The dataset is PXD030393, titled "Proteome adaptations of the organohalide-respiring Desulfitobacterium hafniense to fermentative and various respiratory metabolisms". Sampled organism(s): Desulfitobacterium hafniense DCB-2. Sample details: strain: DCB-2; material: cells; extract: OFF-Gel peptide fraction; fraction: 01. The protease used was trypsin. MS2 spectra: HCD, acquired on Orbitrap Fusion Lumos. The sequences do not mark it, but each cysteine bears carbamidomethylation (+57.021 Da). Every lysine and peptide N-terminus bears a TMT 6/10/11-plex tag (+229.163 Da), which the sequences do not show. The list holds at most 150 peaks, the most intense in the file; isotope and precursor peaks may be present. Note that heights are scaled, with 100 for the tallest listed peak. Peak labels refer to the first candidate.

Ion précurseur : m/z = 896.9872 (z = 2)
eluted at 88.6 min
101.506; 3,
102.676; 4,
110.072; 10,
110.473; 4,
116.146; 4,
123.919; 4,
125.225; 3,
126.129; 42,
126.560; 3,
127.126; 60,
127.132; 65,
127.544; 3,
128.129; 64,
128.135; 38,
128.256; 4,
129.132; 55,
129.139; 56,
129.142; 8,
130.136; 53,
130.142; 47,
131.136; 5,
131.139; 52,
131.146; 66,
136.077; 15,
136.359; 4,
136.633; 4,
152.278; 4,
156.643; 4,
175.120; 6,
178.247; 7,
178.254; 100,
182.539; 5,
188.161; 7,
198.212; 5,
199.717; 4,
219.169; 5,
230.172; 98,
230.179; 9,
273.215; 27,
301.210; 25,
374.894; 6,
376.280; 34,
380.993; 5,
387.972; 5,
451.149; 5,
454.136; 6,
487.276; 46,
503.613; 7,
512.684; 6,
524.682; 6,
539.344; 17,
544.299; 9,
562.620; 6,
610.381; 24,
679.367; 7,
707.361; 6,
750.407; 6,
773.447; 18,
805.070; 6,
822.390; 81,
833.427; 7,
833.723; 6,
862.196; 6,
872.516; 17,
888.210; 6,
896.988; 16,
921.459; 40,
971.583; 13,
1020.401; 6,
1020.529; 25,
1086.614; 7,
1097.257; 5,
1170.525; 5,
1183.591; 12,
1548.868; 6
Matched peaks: 376.280 y_1, 539.344 y_2, 610.381 y_3, 773.447 y_4, 872.516 y_5, 971.583 y_6, 1086.614 y_7, 301.210 b_1, 487.276 b_3, 544.299 b_4, 707.361 b_5, 822.390 b_6, 921.459 b_7, 1020.529 b_8, 1183.591 b_9, 273.215 a_1, 679.367 a_5, 896.988 parent 2+, 451.149 int(DGYD), 136.077 imm. Y, 230.172 tag ion, 126.129 tag reporter, 127.126 tag reporter, 127.132 tag reporter, 128.129 tag reporter, 128.135 tag reporter, 129.132 tag reporter, 129.139 tag reporter, 129.142 tag reporter, 130.136 tag reporter, 130.142 tag reporter, 131.136 tag reporter, 131.139 tag reporter, 131.146 tag reporter
Suggested sequence: AADGYDVVYAYK (99%)
PTMs: only the fixed ones
Chemical formula: C78[13C]8H127N15[15N]2O24
Calculated mass: 1791.9449 Da
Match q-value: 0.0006
Protein match: Extracellular ligand-binding receptor (Dhaf_4926, B8G0I4)
Organism: Desulfitobacterium hafniense
Specificity: one end was not made by the enzyme